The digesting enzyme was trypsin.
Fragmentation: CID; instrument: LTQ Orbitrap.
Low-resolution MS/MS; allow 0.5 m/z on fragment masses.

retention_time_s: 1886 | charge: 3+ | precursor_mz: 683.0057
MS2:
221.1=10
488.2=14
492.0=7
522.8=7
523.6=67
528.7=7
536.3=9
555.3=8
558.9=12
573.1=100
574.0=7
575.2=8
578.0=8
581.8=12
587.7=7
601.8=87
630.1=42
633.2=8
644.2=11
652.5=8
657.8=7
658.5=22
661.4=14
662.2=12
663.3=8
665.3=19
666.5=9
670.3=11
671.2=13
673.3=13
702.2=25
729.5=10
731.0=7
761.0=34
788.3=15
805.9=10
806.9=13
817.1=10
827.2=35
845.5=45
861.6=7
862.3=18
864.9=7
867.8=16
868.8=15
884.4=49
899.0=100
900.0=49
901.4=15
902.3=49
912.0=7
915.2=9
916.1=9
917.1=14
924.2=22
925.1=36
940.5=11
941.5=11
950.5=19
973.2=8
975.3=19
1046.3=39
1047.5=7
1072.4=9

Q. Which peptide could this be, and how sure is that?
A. RMDADC[+57.0215]IIAVGGGSPIDTAK
Confidence: very strong

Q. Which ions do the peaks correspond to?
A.
  488.2 b8++
  523.6 b9++
  573.1 b10++
  601.8 b11++
  630.1 b12++
  644.2 y6
  702.2 b14++
  788.3 y8
  845.5 y9
  862.3 b7
  864.9 b17++
  902.3 y10
  915.2 b18++
  975.3 b8
  1046.3 b9
  1047.5 b9 13C
  1072.4 y12

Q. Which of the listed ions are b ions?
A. b7, b8, b9, b10, b11, b12, b14, b17 and b18.

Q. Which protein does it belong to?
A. Lactaldehyde reductase (C8U37_110110, A0A2T5IK45), residues 85 to 104.

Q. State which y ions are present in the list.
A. y6, y8, y9, y10 and y12.

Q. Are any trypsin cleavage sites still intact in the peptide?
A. Yes; the enzyme missed 1, after R1.